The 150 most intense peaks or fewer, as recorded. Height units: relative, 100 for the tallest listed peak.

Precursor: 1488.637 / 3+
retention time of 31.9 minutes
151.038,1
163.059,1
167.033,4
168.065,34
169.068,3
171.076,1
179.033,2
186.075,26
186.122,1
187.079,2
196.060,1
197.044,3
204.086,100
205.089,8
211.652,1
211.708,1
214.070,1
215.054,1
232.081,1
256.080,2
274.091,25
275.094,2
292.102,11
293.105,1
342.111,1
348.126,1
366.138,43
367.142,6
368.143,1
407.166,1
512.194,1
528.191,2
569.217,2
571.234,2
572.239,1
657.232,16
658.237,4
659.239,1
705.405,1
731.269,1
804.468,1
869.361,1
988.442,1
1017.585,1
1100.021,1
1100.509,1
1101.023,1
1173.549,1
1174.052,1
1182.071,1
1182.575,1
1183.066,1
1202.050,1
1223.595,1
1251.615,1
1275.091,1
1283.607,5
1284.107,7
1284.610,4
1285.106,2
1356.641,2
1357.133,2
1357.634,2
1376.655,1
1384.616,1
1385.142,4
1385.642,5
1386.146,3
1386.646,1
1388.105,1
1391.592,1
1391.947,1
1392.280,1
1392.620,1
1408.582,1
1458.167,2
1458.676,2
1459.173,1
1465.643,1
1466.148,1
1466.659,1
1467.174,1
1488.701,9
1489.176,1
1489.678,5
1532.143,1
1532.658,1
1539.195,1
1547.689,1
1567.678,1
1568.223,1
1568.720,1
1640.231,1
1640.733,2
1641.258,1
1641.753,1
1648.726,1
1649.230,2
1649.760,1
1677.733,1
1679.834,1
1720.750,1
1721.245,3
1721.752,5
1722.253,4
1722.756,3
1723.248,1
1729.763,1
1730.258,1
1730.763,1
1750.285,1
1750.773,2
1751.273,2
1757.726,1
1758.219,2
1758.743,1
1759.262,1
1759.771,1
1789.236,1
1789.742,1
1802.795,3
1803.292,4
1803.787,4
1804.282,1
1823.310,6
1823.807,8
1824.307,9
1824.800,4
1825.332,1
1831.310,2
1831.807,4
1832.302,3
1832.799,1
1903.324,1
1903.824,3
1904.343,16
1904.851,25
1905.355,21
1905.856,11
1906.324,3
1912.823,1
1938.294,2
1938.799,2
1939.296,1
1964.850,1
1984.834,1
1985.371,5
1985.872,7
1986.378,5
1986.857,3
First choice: none found
Observed mass: 4462.889 Da

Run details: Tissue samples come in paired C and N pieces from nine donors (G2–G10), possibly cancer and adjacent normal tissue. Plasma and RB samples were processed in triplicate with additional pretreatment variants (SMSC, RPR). For digestion, trypsin was used. Fragmentation type: HCD.